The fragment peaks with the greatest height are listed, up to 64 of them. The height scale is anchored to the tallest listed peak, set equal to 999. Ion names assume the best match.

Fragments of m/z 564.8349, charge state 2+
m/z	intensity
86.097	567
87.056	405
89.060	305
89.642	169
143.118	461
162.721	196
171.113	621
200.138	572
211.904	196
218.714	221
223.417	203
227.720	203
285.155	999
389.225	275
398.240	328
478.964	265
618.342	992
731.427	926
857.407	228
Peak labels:
- immonium L/I, 86.097
- immonium N, 87.056
- a2, 143.118
- b2, 171.113
- b3, 285.155
- b4, 398.240
- y6, 618.342
- y7, 731.427
Putative IDs:
- GLNIIGVSLDK (90%)
Mods: none
Elemental formula: C50H89N13O16
Theoretical neutral mass: 1127.6550 Da
Precursor error: +0.2 ppm
Explained intensity: 65%
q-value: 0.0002
Neutral mass: 1127.655 Da

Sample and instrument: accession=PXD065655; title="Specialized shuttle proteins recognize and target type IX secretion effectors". In terms of species, the sample is from Flavobacterium johnsoniae. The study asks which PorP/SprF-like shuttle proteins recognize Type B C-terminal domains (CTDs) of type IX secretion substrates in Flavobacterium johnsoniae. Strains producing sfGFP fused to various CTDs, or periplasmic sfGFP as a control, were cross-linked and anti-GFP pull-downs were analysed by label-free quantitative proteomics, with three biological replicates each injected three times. The sample: strain: CJ1827 (streptomycin-resistant derivative of ATCC 17061); material: cell lysate; medium: Casitone Yeast Extract (CYE); extract: anti-GFP co-immunoprecipitation after DSSO cross-linking. The enzyme used for digestion was trypsin. Spectrometer: Q Exactive Plus. Peaks come from MaxQuant's processed lists, in which most multiply charged fragments are given as 1+.